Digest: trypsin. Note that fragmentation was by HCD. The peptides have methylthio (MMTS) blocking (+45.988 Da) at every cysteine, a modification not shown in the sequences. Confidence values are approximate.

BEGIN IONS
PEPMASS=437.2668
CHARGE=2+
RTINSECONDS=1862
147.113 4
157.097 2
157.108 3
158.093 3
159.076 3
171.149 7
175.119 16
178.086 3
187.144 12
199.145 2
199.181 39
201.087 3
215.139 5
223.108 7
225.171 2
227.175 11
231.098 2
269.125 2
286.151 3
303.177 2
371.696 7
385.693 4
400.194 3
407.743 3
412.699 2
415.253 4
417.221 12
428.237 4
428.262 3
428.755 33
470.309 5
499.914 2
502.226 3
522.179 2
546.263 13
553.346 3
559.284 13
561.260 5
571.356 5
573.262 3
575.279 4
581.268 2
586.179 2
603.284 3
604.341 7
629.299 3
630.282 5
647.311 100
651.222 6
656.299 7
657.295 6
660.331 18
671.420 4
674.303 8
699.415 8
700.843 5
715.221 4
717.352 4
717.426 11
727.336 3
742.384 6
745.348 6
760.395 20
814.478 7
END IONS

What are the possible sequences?
RLSLTQR
Conf.: 0.99

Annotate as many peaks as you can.
157.108 → y1-18
158.093 → y1-17
175.119 → y1
286.151 → y2-17
303.177 → y2
428.262 → p-18^2
428.755 → p-17^2
470.309 → b4
553.346 → b5-18
571.356 → b5
604.341 → y5
671.420 → a6
699.415 → b6
717.426 → y6